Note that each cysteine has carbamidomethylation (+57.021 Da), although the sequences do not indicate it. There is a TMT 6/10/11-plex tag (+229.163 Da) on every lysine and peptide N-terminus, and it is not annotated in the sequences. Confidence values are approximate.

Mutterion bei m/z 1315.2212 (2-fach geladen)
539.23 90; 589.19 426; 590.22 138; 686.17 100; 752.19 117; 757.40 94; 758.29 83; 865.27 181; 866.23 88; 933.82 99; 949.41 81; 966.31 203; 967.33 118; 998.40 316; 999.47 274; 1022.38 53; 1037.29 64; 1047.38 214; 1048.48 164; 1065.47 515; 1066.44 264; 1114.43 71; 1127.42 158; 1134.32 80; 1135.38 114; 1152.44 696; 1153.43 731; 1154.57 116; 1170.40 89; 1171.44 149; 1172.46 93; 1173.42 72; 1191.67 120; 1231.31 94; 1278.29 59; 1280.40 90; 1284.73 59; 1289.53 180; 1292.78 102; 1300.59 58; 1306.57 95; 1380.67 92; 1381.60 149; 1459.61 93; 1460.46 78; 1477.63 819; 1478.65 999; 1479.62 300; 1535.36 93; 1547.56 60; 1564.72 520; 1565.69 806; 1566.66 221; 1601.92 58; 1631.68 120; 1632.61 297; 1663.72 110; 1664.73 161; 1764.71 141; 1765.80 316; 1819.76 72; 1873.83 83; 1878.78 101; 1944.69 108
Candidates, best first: {"FPDYLTVSPPIGDLQAFYK": 0.99}
Modifications: only the fixed ones | Formula: C121[13C]8H191N23[15N]2O33 | Error: +1.3 ppm | Share of listed intensity explained: 55% | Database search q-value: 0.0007
Peak labels: 539.23 y2; 589.19 b3; 590.22 b3 isotope; 686.17 y3; 752.19 b4; 757.40 y4; 865.27 b5; 866.23 b5 isotope; 966.31 b6; 967.33 b6 isotope; 998.40 y6; 1037.29 a7; 1047.38 b7-18; 1048.48 b7-18 isotope; 1065.47 b7; 1066.44 b7 isotope; 1134.32 b8-18; 1135.38 b8-17; 1152.44 b8; 1153.43 y8-17; 1154.57 y8-17 isotope; 1170.40 y8; 1380.67 y10; 1459.61 b11; 1460.46 b11 isotope; 1477.63 y11; 1547.56 y12-17; 1564.72 y12; 1631.68 b13; 1663.72 y13; 1764.71 y14

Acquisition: Sample species: Mus musculus. Proteins were digested with trypsin. Peptide fragmentation: CID. MS2 resolution: low (0.5 m/z tolerance).